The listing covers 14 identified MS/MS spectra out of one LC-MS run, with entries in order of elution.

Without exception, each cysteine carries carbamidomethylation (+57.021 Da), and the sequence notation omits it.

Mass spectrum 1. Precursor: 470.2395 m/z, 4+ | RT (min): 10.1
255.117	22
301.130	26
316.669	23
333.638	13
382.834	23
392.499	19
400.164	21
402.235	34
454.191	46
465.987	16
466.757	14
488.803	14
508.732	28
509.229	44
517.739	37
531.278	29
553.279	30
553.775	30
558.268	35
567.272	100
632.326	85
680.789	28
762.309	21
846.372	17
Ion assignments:
316.669,y6^2
402.235,y4
465.987,p-NH3^4
508.732,b9-H2O^2
509.229,b9-NH3^2
517.739,b9^2
531.278,y5
558.268,b10-H2O^2
567.272,b10^2
632.326,y6
Candidates:
  AQKHEHDTSVITESAPK, 0.90
Mods: none; Calculated monoisotopic mass: 1876.9279 Da; Error: +0.5 ppm; Matched intensity: 57%; Species: Myxococcus xanthus

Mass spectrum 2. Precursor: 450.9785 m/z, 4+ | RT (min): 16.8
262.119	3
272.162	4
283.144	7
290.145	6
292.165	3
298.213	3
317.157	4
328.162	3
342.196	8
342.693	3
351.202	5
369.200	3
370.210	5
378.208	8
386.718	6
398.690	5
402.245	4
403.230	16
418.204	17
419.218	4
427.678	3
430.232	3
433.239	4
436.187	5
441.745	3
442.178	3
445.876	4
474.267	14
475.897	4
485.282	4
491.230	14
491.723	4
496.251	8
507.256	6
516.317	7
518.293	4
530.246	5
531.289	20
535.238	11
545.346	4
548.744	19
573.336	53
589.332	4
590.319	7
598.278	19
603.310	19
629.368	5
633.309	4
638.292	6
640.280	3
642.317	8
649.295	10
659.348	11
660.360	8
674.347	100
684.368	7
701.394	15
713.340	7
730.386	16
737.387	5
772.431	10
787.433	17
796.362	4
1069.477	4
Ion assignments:
317.157,y5^2
398.690,y6^2
430.232,b8-NH3^2
475.897,y12^3
491.723,y8^2
496.251,y4
530.246,y13^3
535.238,y9^2
633.309,y5
640.280,y11-H2O^2
649.295,y11^2
713.340,y12^2
1069.477,y9
Candidates:
  VIYKDISGEYHSAYR, 0.90
Mods: none; Calculated monoisotopic mass: 1799.8842 Da; Error: +0.4 ppm; Matched intensity: 12%; Species: Myxococcus xanthus

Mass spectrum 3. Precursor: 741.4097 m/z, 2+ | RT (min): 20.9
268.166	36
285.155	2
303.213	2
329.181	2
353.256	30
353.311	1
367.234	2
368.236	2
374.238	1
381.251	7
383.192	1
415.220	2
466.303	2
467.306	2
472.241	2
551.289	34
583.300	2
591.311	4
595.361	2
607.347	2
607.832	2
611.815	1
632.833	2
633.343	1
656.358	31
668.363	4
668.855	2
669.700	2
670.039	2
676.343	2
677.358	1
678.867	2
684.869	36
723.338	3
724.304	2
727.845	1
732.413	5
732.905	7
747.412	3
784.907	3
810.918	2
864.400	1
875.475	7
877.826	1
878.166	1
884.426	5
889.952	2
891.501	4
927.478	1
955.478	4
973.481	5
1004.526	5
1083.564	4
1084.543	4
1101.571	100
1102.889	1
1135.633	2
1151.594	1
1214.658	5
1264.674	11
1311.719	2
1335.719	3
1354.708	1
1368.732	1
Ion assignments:
268.166,b3
329.181,y3-H2O
353.256,a4
381.251,b4
551.289,y9^2
591.311,y5
607.347,b6
607.832,y10^2
632.833,b11^2
656.358,y11^2
668.363,b12^2
684.869,y12^2
732.413,p-H2O^2
732.905,p-NH3^2
747.412,y6
875.475,y7
891.501,b8
1004.526,y8
1083.564,y9-H2O
1084.543,y9-NH3
1101.571,y9
1135.633,b10
1214.658,y10
1264.674,b11
1311.719,y11
1335.719,b12
1368.732,y12
Candidates:
  LGPLPEQRPFEAK, 0.99
Mods: none; Calculated monoisotopic mass: 1480.8038 Da; Error: +0.7 ppm; Matched intensity: 83%; Species: Myxococcus xanthus

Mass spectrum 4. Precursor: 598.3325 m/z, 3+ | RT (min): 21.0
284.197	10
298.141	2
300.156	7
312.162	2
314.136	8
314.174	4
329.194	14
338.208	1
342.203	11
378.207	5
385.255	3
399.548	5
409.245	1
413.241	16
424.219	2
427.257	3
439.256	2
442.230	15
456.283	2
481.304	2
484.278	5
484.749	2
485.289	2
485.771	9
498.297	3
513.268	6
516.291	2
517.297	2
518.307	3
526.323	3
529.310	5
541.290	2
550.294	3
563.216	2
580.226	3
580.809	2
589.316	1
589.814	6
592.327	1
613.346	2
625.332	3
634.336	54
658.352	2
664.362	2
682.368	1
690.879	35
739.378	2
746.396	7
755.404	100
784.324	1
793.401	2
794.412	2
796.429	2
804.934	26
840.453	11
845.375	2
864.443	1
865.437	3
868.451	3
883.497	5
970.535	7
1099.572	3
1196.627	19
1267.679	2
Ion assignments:
284.197,b3
298.141,APE internal
300.156,AVE internal
314.136,PES internal
314.174,ELA internal
329.194,y3
342.203,VEL internal
378.207,y7^2
413.241,b4
442.230,PESK internal
485.771,y9^2
526.323,b5
529.310,y5
541.290,y10-H2O^2
550.294,y10^2
589.814,y11-H2O^2
592.327,p-H2O^3
625.332,y12-H2O^2
634.336,y12^2
658.352,y6
682.368,y13-NH3^2
690.879,y13^2
746.396,y14-H2O^2
755.404,y7
804.934,y15^2
840.453,y16^2
883.497,y8
970.535,y9
1099.572,y10
1196.627,y11
Candidates:
  LAVELAPESKPETVPGR, 0.99
Mods: none; Calculated monoisotopic mass: 1791.9731 Da; Error: +1.5 ppm; Matched intensity: 83%; Species: Myxococcus xanthus

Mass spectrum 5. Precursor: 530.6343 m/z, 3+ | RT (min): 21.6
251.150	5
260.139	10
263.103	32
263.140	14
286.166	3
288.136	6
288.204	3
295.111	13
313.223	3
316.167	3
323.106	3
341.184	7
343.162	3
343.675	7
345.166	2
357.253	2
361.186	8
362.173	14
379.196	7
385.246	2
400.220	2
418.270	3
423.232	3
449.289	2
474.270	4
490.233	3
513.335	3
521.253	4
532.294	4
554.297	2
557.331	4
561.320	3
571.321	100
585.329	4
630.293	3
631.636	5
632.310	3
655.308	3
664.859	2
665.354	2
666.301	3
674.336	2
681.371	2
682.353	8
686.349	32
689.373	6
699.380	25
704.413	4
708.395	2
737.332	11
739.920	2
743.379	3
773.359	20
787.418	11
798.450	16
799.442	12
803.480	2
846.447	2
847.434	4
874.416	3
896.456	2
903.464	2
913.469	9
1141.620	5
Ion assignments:
357.253,y3
449.289,b4
557.331,y5
664.859,b13-H2O^2
704.413,b7
787.418,y7
803.480,b8
1141.620,y11
Candidates:
  VVLHPASVTEAELPK, 0.90
Mods: none; Calculated monoisotopic mass: 1588.8825 Da; Error: -0.9 ppm; Matched intensity: 7%; Species: Myxococcus xanthus
Likely co-fragmented peptide: FDVQPLGER [z=2] - b2 263.103, y3 361.186, b3 362.173, y4 474.270, b4 490.233, y5 571.321, y6 699.380, y7 798.450

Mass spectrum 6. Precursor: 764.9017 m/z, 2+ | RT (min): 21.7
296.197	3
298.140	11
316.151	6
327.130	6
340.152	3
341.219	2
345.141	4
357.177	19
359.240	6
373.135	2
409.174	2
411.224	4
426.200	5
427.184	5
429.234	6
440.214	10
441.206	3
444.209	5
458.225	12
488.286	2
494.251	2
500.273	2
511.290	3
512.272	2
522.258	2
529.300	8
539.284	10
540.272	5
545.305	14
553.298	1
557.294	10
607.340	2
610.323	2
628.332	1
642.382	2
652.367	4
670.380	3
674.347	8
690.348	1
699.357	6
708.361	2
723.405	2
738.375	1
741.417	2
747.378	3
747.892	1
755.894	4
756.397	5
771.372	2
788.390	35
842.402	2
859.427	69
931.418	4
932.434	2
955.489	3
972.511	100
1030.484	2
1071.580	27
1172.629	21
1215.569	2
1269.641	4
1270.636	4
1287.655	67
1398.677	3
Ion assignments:
298.140,DTV-H2O internal
316.151,DTV internal
327.130,QDT-H2O internal
340.152,b3-NH3
345.141,QDT internal
357.177,b3
359.240,y3
429.234,DTVL internal
440.214,b4-H2O
444.209,QDTV internal
458.225,b4
488.286,y4
529.300,a5
539.284,b5-H2O
540.272,b5-NH3
545.305,y5
557.294,b5
642.382,a6
652.367,b6-H2O
670.380,b6
674.347,y6
699.357,y13-H2O^2
708.361,y13^2
723.405,b7-H2O
741.417,b7
755.894,p-H2O^2
756.397,p-H2O^2 iso1
788.390,y7
842.402,y8-NH3
859.427,y8
955.489,y9-NH3
972.511,y9
1071.580,y10
1172.629,y11
1269.641,y12-H2O
1270.636,y12-NH3
1287.655,y12
1398.677,y13-NH3
Candidates:
  LQDTVLANEGEIAR, 0.99
Mods: none; Calculated monoisotopic mass: 1527.7893 Da; Error: -0.3 ppm; Matched intensity: 89%; Species: Myxococcus xanthus

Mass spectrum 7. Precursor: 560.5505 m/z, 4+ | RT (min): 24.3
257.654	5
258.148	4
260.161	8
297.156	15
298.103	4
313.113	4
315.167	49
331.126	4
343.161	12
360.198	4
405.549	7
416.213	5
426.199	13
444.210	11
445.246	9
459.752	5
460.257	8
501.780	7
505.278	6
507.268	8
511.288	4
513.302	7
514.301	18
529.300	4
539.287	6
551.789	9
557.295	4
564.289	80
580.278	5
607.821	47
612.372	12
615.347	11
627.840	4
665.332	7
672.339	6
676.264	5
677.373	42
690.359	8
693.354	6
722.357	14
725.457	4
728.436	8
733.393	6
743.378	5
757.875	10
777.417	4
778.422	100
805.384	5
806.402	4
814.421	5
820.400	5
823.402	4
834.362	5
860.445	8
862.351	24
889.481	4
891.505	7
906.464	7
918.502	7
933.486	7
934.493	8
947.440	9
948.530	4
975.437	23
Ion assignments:
405.549,y11^3
501.780,y9^2
513.302,b5
607.821,y11^2
612.372,b6
665.332,y12^2
722.357,y13^2
725.457,b7
757.875,y14^2
814.421,y15^2
Candidates:
  VKADVVLANDPDADRLAVMAR, 0.90
Mods: none; Calculated monoisotopic mass: 2238.1791 Da; Error: -2.7 ppm; Matched intensity: 16%; Species: Myxococcus xanthus
Likely co-fragmented peptide: EHGLDLASIAGTGPQGR [z=3] - y3 360.198, y7 672.339, y8 743.378, b8 823.402

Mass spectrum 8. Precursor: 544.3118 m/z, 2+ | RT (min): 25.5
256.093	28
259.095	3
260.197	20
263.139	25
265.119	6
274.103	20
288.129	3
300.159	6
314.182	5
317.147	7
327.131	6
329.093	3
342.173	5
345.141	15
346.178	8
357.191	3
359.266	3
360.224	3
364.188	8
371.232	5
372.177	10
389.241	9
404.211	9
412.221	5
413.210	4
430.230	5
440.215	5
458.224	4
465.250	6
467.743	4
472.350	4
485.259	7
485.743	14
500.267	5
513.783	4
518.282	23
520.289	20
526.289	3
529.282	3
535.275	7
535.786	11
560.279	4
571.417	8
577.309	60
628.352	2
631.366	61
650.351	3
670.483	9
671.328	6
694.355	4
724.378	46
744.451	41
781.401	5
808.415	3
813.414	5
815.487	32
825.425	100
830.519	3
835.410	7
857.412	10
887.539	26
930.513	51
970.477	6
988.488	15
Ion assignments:
260.197,y2
359.266,y3
472.350,y4
571.417,y5
670.483,y6
830.519,y7
887.539,y8
Candidates:
  AEGCVVLVLK, 0.90
Mods: only the fixed ones; Calculated monoisotopic mass: 1086.6107 Da; Error: -1.5 ppm; Matched intensity: 9%; Species: Myxococcus xanthus
Likely co-fragmented peptide: GTDALLEEIK [z=2] - b3 274.103, b4 345.141, y3 389.241, b5 458.224, y4 518.282, y5 631.366, y6 744.451, y7 815.487, y8 930.513

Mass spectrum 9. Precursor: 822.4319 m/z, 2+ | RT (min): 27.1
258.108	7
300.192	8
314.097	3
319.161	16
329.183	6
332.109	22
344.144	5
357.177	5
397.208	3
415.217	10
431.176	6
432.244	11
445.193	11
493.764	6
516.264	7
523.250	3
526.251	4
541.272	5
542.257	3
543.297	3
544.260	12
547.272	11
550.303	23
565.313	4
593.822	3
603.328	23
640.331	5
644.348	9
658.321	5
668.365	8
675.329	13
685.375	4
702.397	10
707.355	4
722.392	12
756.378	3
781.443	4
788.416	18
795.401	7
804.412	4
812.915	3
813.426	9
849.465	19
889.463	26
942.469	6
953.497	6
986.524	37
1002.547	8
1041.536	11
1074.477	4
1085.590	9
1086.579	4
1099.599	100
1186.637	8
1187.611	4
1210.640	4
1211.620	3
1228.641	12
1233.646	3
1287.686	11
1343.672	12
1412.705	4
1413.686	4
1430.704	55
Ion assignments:
258.108,b3
329.183,a4
357.177,b4
493.764,y8^2
543.297,y9^2
593.822,y10^2
603.328,y5
640.331,b7-H2O
644.348,y11^2
685.375,y6-NH3
702.397,y6
722.392,y13^2
795.401,b8
813.426,p-H2O^2
849.465,y7
942.469,b9
986.524,y8
1041.536,b10
1085.590,y9
1186.637,y10
1287.686,y11
Candidates:
  AEGVTTVHFVPSMLR, 0.99
Mods: none; Calculated monoisotopic mass: 1642.8501 Da; Error: -0.5 ppm; Matched intensity: 30%; Species: Myxococcus xanthus

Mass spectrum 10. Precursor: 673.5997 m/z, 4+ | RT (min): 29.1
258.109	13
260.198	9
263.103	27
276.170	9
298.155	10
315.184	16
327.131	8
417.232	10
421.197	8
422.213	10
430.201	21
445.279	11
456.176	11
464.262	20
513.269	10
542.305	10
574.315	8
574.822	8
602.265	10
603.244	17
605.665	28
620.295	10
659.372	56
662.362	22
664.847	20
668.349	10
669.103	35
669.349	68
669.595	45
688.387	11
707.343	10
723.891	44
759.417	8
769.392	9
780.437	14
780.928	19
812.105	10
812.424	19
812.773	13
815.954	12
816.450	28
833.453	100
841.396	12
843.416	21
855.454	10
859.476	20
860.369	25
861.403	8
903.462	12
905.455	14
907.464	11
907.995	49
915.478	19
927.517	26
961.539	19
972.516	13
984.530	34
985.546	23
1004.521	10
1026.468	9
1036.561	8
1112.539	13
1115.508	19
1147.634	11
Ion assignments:
258.109,b2
260.198,y2
276.170,FK internal
315.184,WK internal
327.131,b3-H2O
417.232,y8^2
430.201,b7-H2O^2
445.279,y5
456.176,b4-NH3
574.315,y10^2
574.822,y10^2 iso1
602.265,b5-H2O
603.244,b5-NH3
605.665,y17^3
659.372,y12^2
669.103,p-H2O^4
669.349,p-NH3^4
669.595,p-NH3^4 iso1
707.343,b13-H2O^2
723.891,y13^2
780.437,y14^2
812.105,y22^3
815.954,y15^2
833.453,y8
859.476,y16^2
860.369,b7-NH3
907.995,y17^2
961.539,y9
972.516,y18^2
1036.561,y19^2
1115.508,b10-NH3
1147.634,y10
Candidates:
  QESQFKEPSALEGLWKPYQGGALK, 0.99
Mods: none; Calculated monoisotopic mass: 2690.3704 Da; Error: -0.3 ppm; Matched intensity: 60%; Species: Myxococcus xanthus

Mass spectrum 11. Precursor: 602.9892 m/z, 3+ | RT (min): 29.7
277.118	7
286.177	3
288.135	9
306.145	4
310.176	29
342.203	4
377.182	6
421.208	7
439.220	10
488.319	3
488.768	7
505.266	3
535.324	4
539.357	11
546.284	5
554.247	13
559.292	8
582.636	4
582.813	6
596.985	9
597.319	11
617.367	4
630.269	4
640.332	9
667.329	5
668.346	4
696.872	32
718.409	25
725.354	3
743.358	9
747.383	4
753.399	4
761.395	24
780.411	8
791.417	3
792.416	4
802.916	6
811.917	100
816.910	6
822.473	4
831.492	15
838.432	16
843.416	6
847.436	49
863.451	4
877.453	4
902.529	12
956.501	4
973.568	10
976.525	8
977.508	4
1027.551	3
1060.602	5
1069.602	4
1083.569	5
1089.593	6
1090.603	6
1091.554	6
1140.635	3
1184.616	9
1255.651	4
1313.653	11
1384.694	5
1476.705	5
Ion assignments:
286.177,b3
310.176,y2
342.203,LDL internal
421.208,y3-H2O
439.220,y3
505.266,b9-H2O^2
554.247,y4
582.813,y9^2
596.985,p-H2O^3
597.319,p-NH3^3
640.332,y10^2
667.329,y5
696.872,y11^2
761.395,y12^2
780.411,y6
802.916,y13-H2O^2
811.917,y13^2
838.432,y14-H2O^2
847.436,y14^2
1027.551,b9
1140.635,b10
Candidates:
  LATELDRLDLIDEYK, 0.99
Mods: none; Calculated monoisotopic mass: 1805.9411 Da; Error: +2.6 ppm; Matched intensity: 56%

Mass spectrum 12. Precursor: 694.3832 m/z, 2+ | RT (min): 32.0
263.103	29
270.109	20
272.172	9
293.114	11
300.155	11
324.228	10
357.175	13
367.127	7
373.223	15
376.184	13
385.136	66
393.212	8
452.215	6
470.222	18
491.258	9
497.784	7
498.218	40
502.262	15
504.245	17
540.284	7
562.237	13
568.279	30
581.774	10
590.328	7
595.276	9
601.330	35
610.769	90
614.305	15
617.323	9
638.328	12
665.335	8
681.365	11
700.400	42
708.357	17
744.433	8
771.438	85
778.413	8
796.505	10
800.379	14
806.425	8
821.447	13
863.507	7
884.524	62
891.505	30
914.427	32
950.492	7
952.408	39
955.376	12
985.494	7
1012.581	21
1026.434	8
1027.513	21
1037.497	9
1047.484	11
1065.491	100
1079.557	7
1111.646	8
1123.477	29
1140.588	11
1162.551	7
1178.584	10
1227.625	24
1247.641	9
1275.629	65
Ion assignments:
263.103,b2
272.172,y2
357.175,DLQ internal
373.223,y3
376.184,b3
497.784,y9-H2O^2
502.262,y4
504.245,b4
601.330,y5
617.323,b5
700.400,y6
771.438,y7
884.524,y8
1012.581,y9
Candidates:
  FDLQLAVVETPR, 0.99
Mods: none; Calculated monoisotopic mass: 1386.7507 Da; Error: +0.8 ppm; Matched intensity: 28%; Species: Myxococcus xanthus
Likely co-fragmented peptide: LADTAGLDVSLLNWNTSHR [z=3] - b3 300.155, y5 614.305, y6 800.379, y7 914.427, y8 1027.513, y9 1140.588, y10 1227.625

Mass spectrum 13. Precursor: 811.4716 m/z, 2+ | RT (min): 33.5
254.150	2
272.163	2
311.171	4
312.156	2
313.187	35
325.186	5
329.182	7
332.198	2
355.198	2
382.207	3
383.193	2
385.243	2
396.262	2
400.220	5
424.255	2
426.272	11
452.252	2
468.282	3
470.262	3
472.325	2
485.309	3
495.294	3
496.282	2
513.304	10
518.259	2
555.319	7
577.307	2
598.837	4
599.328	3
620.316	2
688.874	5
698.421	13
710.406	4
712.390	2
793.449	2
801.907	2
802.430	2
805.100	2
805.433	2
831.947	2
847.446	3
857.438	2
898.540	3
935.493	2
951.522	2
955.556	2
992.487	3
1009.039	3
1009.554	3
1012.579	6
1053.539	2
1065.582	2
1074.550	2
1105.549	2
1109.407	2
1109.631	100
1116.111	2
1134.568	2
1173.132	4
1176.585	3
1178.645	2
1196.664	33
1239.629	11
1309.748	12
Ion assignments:
311.171,QLS-H2O internal
313.187,b3
329.182,QLS internal
355.198,LSPG internal
426.272,b4
472.325,y4
485.309,a5
495.294,b5-H2O
496.282,b5-NH3
513.304,b5
555.319,y11^2
598.837,y12^2
698.421,y6
710.406,y14-H2O^2
898.540,y8
955.556,y9
1012.579,y10
1109.631,y11
1178.645,y12-H2O
1196.664,y12
1309.748,y13
Candidates:
  AIQLSPGGSIPELLAR, 0.90
Mods: none; Calculated monoisotopic mass: 1620.9199 Da; Error: +5.4 ppm; Matched intensity: 71%; Species: Myxococcus xanthus

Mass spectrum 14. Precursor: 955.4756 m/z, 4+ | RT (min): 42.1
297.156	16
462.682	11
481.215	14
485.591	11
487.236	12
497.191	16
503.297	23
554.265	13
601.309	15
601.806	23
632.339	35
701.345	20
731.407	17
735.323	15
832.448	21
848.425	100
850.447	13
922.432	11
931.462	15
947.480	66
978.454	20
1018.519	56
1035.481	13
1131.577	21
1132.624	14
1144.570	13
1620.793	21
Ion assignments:
297.156,PAQ internal
503.297,y4
601.309,b12^2
632.339,y5
701.345,b14^2
731.407,y6
832.448,y7
848.425,b8
947.480,y8
978.454,b20-NH3^2
1018.519,y9
1144.570,b11
1620.793,y15
Candidates:
  HAPSVDQLPAQGAEAGGSWLLITDGSELADTVESQLR, 0.90
Mods: none; Calculated monoisotopic mass: 3817.8759 Da; Error: -0.7 ppm; Matched intensity: 68%; Species: Myxococcus xanthus

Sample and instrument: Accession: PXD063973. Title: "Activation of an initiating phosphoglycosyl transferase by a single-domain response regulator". The origin of the sample is Myxococcus xanthus DK 1622. The study asks how the phosphorylated single-domain response regulator EpsW activates exopolysaccharide biosynthesis in Myxococcus xanthus. It compares whole-cell proteomes of an epsW deletion mutant and wild type, and uses MiniTurbo proximity labelling (mTurbo-EpsW versus an sfGFP-mTurbo control) in wild type, difE and difD difG mutant backgrounds to find EpsW interaction partners. Conditions of this sample: strain: DK1622 background; material: cells. Protease used: trypsin. Tandem mass spectra were obtained on Orbitrap Exploris 480 by means of HCD fragmentation.